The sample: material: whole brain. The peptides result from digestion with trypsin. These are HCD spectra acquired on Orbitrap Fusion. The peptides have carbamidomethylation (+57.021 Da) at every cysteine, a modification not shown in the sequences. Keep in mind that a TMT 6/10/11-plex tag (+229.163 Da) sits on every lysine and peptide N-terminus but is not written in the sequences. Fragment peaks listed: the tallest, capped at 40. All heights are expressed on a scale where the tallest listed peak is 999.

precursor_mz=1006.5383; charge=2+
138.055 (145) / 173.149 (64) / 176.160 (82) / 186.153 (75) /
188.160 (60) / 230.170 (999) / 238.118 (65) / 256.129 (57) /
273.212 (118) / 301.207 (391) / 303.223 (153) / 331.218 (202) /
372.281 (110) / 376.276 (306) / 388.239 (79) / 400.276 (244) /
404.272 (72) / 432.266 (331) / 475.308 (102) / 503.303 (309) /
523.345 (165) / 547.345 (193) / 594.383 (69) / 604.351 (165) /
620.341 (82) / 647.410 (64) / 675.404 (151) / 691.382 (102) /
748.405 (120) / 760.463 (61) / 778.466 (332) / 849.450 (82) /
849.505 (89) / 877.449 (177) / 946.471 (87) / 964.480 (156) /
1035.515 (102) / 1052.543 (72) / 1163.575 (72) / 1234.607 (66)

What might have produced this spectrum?
TTATSGESAQAPSAFK
Probability: 0.99
Next best: none close

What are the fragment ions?
230.170 → whole tag
238.118 → int(APS-H2O)
256.129 → int(APS)
303.223 → a1
331.218 → b1
376.276 → y1
404.272 → a2
432.266 → b2
475.308 → a3
503.303 → b3
523.345 → y2
594.383 → y3
604.351 → b4
691.382 → b5
748.405 → b6
760.463 → y5-H2O
778.466 → y5
849.450 → a7
849.505 → y6
877.449 → b7
946.471 → b8-H2O
964.480 → b8
1035.515 → b9
1163.575 → b10
1234.607 → b11

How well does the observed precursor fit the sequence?
The error is -0.4 ppm, given a calculated m/z of 1006.5387.

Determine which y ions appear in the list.
y1, y2, y3, y5 and y6.

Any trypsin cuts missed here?
It has none.